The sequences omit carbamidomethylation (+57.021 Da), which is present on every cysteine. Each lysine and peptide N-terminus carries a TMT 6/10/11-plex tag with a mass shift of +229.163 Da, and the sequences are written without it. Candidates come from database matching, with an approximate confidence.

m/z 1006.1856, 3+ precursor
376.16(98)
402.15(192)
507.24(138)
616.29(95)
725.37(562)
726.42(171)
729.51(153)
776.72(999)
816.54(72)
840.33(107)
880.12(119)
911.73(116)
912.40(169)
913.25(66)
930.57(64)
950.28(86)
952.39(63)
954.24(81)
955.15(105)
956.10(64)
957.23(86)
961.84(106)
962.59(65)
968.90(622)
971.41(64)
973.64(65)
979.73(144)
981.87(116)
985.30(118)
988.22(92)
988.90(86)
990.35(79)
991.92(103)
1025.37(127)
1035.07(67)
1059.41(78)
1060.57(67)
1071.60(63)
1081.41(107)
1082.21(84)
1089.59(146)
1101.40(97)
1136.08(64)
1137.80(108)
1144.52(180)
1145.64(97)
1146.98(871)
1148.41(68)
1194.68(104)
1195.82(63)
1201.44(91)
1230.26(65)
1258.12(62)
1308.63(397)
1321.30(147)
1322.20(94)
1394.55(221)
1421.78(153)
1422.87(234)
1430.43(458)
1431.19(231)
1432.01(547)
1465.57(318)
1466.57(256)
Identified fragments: y1 = 376.16, y2 = 507.24, y4 = 725.37, y5 = 840.33, y7 = 1081.41, y8 = 1194.68, y9++ = 776.72, y12++ = 979.73, y14++ = 1101.40, y15++ = 1144.52, y17++ = 1258.12, y18++ = 1308.63, b2 = 402.15, b4 = 616.29, b5 = 729.51, b6 = 816.54, b7 = 930.57, b8 = 1059.41, b11 = 1465.57, b13++ = 968.90, b14++ = 1025.37, b16++ = 1146.98, b19++ = 1321.30, y13-H2O++ = 1035.07, b12++ or b7-H2O = 912.40, b9-H2O or y16++ = 1201.44, y4 M+1 = 726.42, y7 M+1 = 1082.21, y8 M+1 = 1195.82, b11 M+1 = 1466.57
Candidate sequences: {"GDTLLSNECMDKLLQDSMMK": 0.99}
Elemental formula: C118[13C]12H221N28[15N]3O41S4; Theoretical neutral mass: 3015.5358 Da; Taxon: Saccharomyces cerevisiae; Precursor neutral mass: 3015.535 Da

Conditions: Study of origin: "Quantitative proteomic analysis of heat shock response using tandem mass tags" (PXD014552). Derived from Saccharomyces cerevisiae. Sample details: run type: fraction series; method: TMT 2-plex, multinotch SPS-MS3, Orbitrap Fusion; fraction: super-fraction 7. Low-resolution MS/MS; allow 0.5 m/z on fragment masses.